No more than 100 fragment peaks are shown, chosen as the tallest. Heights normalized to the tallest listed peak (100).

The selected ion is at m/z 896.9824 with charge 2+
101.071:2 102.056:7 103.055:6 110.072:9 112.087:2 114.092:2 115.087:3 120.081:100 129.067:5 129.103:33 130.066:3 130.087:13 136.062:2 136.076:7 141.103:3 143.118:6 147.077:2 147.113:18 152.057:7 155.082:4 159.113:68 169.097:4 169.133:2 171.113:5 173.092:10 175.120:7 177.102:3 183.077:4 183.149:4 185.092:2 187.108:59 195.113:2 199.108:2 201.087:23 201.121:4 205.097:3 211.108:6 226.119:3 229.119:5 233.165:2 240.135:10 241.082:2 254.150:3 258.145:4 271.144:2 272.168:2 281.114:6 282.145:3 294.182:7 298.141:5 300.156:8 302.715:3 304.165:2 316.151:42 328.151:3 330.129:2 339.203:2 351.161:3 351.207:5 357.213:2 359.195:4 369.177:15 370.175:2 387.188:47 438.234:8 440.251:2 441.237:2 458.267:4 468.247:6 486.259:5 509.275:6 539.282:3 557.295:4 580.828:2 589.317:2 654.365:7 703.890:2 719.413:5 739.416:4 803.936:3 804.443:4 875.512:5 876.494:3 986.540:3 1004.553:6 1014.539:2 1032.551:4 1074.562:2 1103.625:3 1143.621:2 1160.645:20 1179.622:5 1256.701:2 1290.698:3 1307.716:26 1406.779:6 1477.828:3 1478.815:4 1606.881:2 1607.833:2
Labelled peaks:
147.113 y1
294.182 y2
351.207 y3
438.234 y4
509.275 y5
719.413 y7
875.512 y8
1004.553 y9
1103.625 y10
1160.645 y11
580.828 y11^2
1307.716 y12
654.365 y12^2
1406.779 y13
703.890 y13^2
1477.828 y14
739.416 y14^2
1606.881 y15
803.936 y15^2
187.108 b2
316.151 b3
387.188 b4
486.259 b5
1074.562 b10
129.103 y1-18
130.087 y1-17
986.540 y9-18
1143.621 y11-17
1290.698 y12-17
169.097 b2-18
298.141 b3-18
369.177 b4-18
468.247 b5-18
159.113 a2
359.195 a4
143.118 internal AV-28
171.113 internal AV
173.092 internal EA-28
177.102 internal FG-28
183.077 internal EA-18
201.087 internal EA
205.097 internal FG
211.108 internal VE-18
229.119 internal VE
282.145 internal VEA-18
300.156 internal VEA
304.165 internal VFG
102.056 immonium E
112.087 immonium R-17
120.081 immonium F
804.443 y15^2 iso1
What it could be:
1) SVEAVFGVERPIASGFK [0.99]
Modified residues: none | Monoisotopic mass: 1791.9519 Da | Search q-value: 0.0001 | Taxon: Neurospora crassa | Order not shown by the fragments: S1-V2, P11-I12

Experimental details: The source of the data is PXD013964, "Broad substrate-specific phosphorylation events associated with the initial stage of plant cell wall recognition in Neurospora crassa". Source organism: Neurospora crassa. Enzyme: trypsin. Measured on Q Exactive.